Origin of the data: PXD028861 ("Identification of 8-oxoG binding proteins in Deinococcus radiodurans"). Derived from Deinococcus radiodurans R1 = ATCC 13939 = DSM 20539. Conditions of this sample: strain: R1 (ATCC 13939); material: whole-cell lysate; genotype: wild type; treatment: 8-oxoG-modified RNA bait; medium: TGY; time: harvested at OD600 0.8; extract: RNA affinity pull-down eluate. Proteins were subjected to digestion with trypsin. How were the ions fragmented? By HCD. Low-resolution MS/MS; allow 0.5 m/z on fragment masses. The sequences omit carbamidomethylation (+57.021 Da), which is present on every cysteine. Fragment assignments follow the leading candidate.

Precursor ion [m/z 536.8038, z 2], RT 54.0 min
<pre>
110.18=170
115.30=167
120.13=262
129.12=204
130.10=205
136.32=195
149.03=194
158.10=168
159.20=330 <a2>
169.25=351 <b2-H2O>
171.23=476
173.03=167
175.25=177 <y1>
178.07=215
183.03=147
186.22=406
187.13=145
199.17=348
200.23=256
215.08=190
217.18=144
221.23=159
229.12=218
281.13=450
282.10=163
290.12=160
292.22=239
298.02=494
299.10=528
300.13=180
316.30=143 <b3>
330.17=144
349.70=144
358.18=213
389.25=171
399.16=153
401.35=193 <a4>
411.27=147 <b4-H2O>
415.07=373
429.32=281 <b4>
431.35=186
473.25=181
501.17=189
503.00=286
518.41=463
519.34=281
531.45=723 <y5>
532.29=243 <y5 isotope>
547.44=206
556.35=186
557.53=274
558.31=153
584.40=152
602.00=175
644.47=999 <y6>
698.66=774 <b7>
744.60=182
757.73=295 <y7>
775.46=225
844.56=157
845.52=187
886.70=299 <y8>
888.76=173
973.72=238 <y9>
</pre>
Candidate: VSEILGVEAR
ID confidence: very high
Alternatives: nothing close
PTMs: none | Elemental formula: C46H81N13O16 | Calculated mass: 1071.5924 Da | Precursor mass error: +0.6 ppm | Explained intensity: 31% | Cleavages seen: 7 of 9 | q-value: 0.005 | Source protein: MobA-like NTP transferase domain-containing protein (DR_2329, Q9RS00) | Measured neutral mass: 1071.593 Da